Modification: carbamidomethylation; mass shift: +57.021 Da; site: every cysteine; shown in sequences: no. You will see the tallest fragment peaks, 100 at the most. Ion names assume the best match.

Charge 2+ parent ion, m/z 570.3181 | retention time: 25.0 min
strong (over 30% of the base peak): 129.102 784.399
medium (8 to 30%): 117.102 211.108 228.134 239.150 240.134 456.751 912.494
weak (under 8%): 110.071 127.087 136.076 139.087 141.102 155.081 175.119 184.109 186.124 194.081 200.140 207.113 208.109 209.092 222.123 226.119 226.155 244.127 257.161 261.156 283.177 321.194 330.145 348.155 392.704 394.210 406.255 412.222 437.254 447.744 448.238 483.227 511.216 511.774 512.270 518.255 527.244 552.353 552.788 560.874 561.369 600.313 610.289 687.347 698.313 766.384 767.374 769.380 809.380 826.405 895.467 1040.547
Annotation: y1 (175.12), y3 (437.25), y4 (600.31), y5 (687.35), y6 (784.40), y6²⁺ (392.70), y7 (912.49), y7²⁺ (456.75), y8 (1040.55), b2 (228.13), y2-NH3 (257.16), y6-H2O (766.38), y6-NH3 (767.37), y7-NH3 (895.47), y7-H2O²⁺ (447.74), y7-NH3²⁺ (448.24), y8-H2O²⁺ (511.77), y8-NH3²⁺ (512.27), b2-NH3 (211.11), a2 (200.14), internal KP (226.16), internal PSY-H2O (330.15), internal PSY (348.16), internal PSYY (511.22), internal PSYYV (610.29), immonium Y (136.08)
Call: VQKPSYYVR
Match confidence: confident
Theoretical neutral mass: 1138.6135 Da
Protein match: Perilipin-2 (PLIN2, Q99541)
Location: 211-219
Protein's organism: Homo sapiens
Neutral mass: 1138.622 Da
Stretches of unproven order: Y7-V8

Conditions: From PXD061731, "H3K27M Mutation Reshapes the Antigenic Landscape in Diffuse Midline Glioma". Sample source (organism): Homo sapiens. Sample details: strain: BT245; material: cells; genotype: H3K27M knockout (mutant H3F3A allele disrupted); health: diffuse midline glioma, H3K27-altered; treatment: untreated; medium: tumour stem medium; extract: HLA class I immunoprecipitation (W6/32). Enzyme: none (no digestion step). Spectra were recorded on Orbitrap Exploris 480 using HCD fragmentation.